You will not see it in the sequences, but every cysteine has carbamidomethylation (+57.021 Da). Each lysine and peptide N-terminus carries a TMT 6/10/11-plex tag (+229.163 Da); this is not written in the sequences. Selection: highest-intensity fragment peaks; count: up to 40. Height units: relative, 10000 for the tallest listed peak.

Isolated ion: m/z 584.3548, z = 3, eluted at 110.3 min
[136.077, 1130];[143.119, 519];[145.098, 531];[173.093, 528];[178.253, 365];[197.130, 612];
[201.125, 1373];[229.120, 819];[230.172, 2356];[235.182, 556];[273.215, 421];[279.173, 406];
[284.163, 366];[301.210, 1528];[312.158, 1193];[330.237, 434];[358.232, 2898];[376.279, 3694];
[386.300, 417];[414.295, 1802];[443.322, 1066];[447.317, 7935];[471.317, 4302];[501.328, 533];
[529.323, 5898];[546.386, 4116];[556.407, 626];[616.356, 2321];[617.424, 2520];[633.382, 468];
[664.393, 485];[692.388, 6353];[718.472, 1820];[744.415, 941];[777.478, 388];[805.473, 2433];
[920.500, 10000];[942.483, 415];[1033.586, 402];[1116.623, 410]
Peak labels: 376.279 y(1) +K, 447.317 y(2) +A, 546.386 y(3) +V, 617.424 y(4) +A, 718.472 y(5) +T, 301.210 b(1) +A, 414.295 b(2) +L, 529.323 b(3) +D, 692.388 b(4) +Y, 805.473 b(5) +L, 920.500 b(6) +D, 1033.586 b(7) +I, 1116.623 b(8)-H2O, 273.215 a(1), 386.300 a(2), 501.328 a(3), 664.393 a(4), 777.478 a(5), 145.098 internal TA-CO, 173.093 internal TA, 201.125 internal LD-CO, 229.120 internal LD, 136.077 immonium Y, 230.172 tag ion
Call: ALDYLDITAVAK (confidence 99%)
Modified residues: only the fixed ones | Elemental formula: C75[13C]8H137N15[15N]2O23 | Calculated mass: 1750.0282 Da | Mass error: +8.2 ppm | Matched intensity: 77% | Cleavages seen: 11 of 11 | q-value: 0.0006 | Termini: one end was not made by the enzyme

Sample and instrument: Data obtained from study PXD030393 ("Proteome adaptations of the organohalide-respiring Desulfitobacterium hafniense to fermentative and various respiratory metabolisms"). The sample was sourced from Desulfitobacterium hafniense DCB-2. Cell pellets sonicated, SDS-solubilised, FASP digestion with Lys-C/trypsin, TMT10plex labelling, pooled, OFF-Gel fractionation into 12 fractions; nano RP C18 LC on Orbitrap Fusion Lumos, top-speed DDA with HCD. Recorded for this sample: strain: DCB-2; material: cells; extract: OFF-Gel peptide fraction; fraction: 01. The protease used was trypsin. Instrument: Orbitrap Fusion Lumos; fragmentation: HCD.